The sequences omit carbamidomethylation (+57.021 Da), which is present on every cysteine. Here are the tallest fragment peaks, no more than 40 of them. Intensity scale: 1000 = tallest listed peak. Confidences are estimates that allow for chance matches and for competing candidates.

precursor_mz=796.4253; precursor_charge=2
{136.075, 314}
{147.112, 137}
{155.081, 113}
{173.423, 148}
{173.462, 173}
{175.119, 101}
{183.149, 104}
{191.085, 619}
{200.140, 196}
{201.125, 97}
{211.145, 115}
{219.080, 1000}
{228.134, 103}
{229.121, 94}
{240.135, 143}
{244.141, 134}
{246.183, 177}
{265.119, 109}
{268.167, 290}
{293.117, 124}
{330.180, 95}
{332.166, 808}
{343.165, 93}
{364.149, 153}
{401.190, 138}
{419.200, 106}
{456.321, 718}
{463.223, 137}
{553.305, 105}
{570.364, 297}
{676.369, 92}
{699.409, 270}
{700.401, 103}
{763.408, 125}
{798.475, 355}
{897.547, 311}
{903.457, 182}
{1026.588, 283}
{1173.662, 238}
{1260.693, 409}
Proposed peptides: {"M(ox)ALSFEVVENPIVK": "99%"}
Formula: C72H118N16O22S | Monoisotopic mass: 1590.8327 Da | Precursor mass error: +2.1 ppm | Intensity explained: 74% | Backbone bonds with an ion: 11 of 13 | Measured neutral mass: 1590.836 Da | Residues the ladder does not order: M1-A2, P11-I12
Peak annotations:
{136.075, 314} unknown
{147.112, 137} y1
{155.081, 113} b2-CH4SO
{173.423, 148} unknown
{173.462, 173} unknown
{175.119, 101} unknown
{183.149, 104} int(PI-CO)
{191.085, 619} a2
{200.140, 196} unknown
{201.125, 97} int(LS)
{211.145, 115} int(PI)
{219.080, 1000} b2
{228.134, 103} unknown
{229.121, 94} int(EV)
{240.135, 143} unknown
{244.141, 134} unknown
{246.183, 177} y2
{265.119, 109} unknown
{268.167, 290} b3-CH4SO
{293.117, 124} unknown
{330.180, 95} unknown
{332.166, 808} b3
{343.165, 93} int(VEN)
{364.149, 153} unknown
{401.190, 138} b4-H2O
{419.200, 106} b4
{456.321, 718} y4
{463.223, 137} int(SFEV)
{553.305, 105} unknown
{570.364, 297} y5
{676.369, 92} unknown
{699.409, 270} y6
{700.401, 103} unknown
{763.408, 125} unknown
{798.475, 355} y7
{897.547, 311} y8
{903.457, 182} unknown
{1026.588, 283} y9
{1173.662, 238} y10
{1260.693, 409} y11

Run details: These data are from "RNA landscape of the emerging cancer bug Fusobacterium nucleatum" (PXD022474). organism=Fusobacterium nucleatum subsp. nucleatum ATCC 23726. Conditions of this sample: strain: ATCC 23726. enzyme=trypsin. Which instrument and fragmentation? Orbitrap Fusion and HCD.